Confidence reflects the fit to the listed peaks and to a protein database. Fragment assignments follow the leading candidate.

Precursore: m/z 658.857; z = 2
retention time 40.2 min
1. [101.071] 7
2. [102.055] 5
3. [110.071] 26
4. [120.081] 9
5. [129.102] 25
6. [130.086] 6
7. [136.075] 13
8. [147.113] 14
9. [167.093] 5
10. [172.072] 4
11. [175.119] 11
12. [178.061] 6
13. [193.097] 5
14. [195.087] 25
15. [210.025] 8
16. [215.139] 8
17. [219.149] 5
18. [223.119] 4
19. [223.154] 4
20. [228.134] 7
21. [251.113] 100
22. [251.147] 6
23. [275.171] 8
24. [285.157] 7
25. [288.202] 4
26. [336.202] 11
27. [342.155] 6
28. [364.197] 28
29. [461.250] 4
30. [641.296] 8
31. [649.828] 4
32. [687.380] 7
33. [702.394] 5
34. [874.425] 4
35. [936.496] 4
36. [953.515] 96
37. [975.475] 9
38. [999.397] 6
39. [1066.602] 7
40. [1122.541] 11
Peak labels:
b2 251.113
y9 953.515
b3 364.197
immonium H 110.071
a3 336.202
y1 175.119
y10 1066.602
int. HI 251.147
int. HI-28 223.154
a2 223.119
b4 461.250
y9-17 936.496
Candidate peptides: {"[+42.0106]-AHIPTGLVSHSR": "very likely"}
Calculated monoisotopic mass: 1315.6997 Da | Bond coverage: 4 of 11 | Protein: NADH dehydrogenase [ubiquinone] 1 beta subcomplex subunit 9 (100113746, A0A7M6UVS2) | Location: 2-13 | Organism: Nasonia vitripennis | Observed mass: 1315.699 Da | Residues whose order the peaks leave open: A1-H2, T5-S11

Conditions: Taxon: Nasonia vitripennis. The peptides result from digestion with trypsin. The mass spectrometer was Q Exactive HF.